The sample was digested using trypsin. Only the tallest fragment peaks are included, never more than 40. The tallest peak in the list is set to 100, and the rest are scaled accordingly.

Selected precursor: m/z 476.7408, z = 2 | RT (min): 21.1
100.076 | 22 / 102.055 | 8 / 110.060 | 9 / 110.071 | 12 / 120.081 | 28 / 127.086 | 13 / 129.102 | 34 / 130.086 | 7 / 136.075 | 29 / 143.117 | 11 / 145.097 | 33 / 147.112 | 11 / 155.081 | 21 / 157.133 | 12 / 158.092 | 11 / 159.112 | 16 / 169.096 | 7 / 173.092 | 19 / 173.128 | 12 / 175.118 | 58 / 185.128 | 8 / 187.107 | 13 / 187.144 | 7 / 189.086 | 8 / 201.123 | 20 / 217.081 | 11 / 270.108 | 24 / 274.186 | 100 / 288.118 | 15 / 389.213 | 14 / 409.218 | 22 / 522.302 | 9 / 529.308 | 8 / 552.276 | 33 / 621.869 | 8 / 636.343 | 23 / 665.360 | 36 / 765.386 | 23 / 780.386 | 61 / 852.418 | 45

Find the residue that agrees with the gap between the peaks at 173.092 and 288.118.
Observed 115.026, residue mass 115.027, matched to aspartate (D).

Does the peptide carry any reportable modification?
Modifications to report: none.

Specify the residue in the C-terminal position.
Arginine, i.e. R.

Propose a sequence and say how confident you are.
ATDLYDVR (99%)

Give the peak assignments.
136.075: Y immonium
145.097: a2
155.081: b2-H2O
158.092: y1-NH3
173.092: b2
175.118: y1
189.086: internal TD-CO
217.081: internal TD
270.108: b3-H2O
274.186: y2
288.118: b3
389.213: y3
552.276: y4
665.360: y5
780.386: y6

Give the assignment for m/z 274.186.
The ion observed at m/z 274.186 is y2. It represents the last 2 residues (VR), charge 1+.

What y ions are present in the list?
y1, y2, y3, y4, y5 and y6.

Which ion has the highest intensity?
It is y2 at m/z 274.186: the last 2 residues (VR), charge 1+.